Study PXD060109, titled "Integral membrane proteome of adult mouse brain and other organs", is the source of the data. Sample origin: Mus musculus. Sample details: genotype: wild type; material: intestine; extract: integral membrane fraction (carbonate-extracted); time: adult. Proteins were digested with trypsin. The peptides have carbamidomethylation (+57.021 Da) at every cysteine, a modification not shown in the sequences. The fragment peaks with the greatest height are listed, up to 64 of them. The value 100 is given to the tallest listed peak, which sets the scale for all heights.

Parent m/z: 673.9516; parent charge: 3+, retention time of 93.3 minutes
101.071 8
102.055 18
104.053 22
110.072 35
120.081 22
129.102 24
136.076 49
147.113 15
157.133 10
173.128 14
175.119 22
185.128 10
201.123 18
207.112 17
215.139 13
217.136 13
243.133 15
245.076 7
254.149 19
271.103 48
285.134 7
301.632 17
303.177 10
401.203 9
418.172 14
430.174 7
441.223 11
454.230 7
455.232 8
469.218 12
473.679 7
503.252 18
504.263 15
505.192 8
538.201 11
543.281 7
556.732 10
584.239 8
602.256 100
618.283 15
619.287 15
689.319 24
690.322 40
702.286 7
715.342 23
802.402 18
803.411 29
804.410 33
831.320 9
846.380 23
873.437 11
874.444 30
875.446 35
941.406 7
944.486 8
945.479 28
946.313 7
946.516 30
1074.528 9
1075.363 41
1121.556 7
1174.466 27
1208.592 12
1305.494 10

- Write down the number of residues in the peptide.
  It has 17 residues.

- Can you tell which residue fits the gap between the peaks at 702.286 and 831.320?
  Subtraction gives 129.034, which matches the residue mass of glutamate (E) (129.043).

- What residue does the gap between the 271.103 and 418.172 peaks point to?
  They sit 147.069 apart, and that matches phenylalanine (F) (residue mass 147.068).

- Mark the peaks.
  y5 = 602.256 | Y immonium = 136.076 | y2 = 271.103 | H immonium = 110.072 | b10 = 1174.466 | y6 = 715.342 | y7 = 846.380 | F immonium = 120.081 | M immonium = 104.053 | E immonium = 102.055 | y5(2+) = 301.632 | y3 = 418.172 | int. PSFH = 469.218 | b9(2+) = 538.201 | b11 = 1305.494 | b7 = 831.320 | y5-H2O = 584.239 | b3 = 430.174 | b6 = 702.286 | b8(2+) = 473.679

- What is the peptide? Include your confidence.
  * YEHGTNEDEVMLPSFHD: 0.99
Probable co-eluting peptide: ASLEAAIADAEQR (2+), giving y1 = 175.119 | y2 = 303.177 | b4 = 401.203 | b6 = 543.281 | y5 = 618.283 | y6 = 689.319 | y7 = 802.402 | y8 = 873.437